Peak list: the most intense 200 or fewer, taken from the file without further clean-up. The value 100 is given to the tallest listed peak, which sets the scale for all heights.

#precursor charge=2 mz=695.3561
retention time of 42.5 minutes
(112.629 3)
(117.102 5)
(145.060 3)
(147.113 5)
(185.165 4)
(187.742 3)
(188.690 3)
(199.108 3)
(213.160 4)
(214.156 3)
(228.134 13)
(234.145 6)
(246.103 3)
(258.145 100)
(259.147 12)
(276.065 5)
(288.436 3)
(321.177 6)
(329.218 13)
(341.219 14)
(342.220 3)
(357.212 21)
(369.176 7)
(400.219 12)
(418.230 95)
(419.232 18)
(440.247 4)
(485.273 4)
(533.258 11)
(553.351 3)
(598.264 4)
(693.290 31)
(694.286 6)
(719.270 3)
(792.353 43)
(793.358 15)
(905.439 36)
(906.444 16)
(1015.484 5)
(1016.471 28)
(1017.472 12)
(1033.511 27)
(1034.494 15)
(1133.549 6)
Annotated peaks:
ion	m/z
y1	147.113
y2	234.145
y3	321.177
y4	418.230
y5	533.258
y6	693.290
y7	792.353
y8	905.439
y9	1033.511
b2	145.060
b3	258.145
b4	357.212
b5	485.273
y4-H2O	400.219
y9-H2O	1015.484
y9-NH3	1016.471
a4	329.218
internal LV-CO	185.165
internal LV	213.160
internal VQ	228.134
internal C[+57.0215]D	276.065
internal LVQ	341.219
b3 13C	259.147
internal LVQ 13C	342.220
y4 13C	419.232
y7 13C	793.358
y8 13C	906.444
y9-NH3 13C	1017.472
Match: SGLVQLVC[+57.0215]DPSSK (confident, 99%)
Elemental formula: C58H100N16O21S; Share of listed intensity explained: 88%; Cleavages seen: 11 of 12; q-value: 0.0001; From protein: Aspartate--tRNA(Asp/Asn) ligase (aspS, P56459); Order taken from the database: S1-G2

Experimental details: Conditions of this sample: organism: Helicobacter pylori. Digest: trypsin.